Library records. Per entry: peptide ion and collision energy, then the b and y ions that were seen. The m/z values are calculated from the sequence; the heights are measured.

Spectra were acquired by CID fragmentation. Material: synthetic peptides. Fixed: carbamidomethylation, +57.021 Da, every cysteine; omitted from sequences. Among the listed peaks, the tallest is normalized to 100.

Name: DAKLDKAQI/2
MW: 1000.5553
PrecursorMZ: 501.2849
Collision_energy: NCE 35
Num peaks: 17
187.071 3 b2
260.160 3 y2
315.166 5 b3
331.198 2 y3
371.708 3 b7²⁺
408.253 50 y7²⁺
428.250 18 b4
435.738 11 b8²⁺
443.771 100 y8²⁺
459.293 6 y4
543.277 10 b5
574.320 28 y5
671.372 7 b6
687.404 46 y6
742.409 7 b7
815.499 3 y7
870.468 2 b8

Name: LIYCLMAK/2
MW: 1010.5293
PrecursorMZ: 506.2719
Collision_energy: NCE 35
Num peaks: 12
218.150 2 y2
227.175 20 b2
349.190 2 y3
390.239 2 b3
393.188 7 y6²⁺
462.274 1 y4
622.305 6 y5
663.353 1 b5
785.368 100 y6
794.394 3 b6
865.431 3 b7
898.453 2 y7

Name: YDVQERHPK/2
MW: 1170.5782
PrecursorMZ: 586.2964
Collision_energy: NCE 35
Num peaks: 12
244.166 29 y2
279.098 7 b2
447.251 61 y7²⁺
464.717 7 b7²⁺
504.765 4 y8²⁺
513.244 7 b8²⁺
537.326 21 y4
635.267 7 b5
666.368 7 y5
791.368 11 b6
794.427 7 y6
928.427 100 b7

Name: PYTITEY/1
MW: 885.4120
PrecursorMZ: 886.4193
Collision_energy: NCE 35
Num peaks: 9
261.123 6 b2
311.124 1 y2
362.171 28 b3
412.171 6 y3
475.255 26 b4
525.255 6 y4
576.303 30 b5
626.303 11 y5
705.345 100 b6

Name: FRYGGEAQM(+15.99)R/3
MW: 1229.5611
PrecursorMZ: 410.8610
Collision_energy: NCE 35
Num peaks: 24
175.119 15 y1
225.610 10 y3²⁺
261.129 48 y4²⁺
262.634 3 b4²⁺
291.145 5 b5²⁺
304.177 21 b2
322.154 45 y2
325.650 5 y5²⁺
354.161 6 y6²⁺
355.666 61 b6²⁺
382.671 47 y7²⁺
391.185 100 b7²⁺
450.213 100 y3
455.214 29 b8²⁺
464.203 15 y8²⁺
467.240 4 b3
521.250 60 y4
524.262 5 b4
528.732 12 b9²⁺
542.254 5 y9²⁺
581.283 11 b5
650.293 3 y5
710.326 33 b6
781.363 6 b7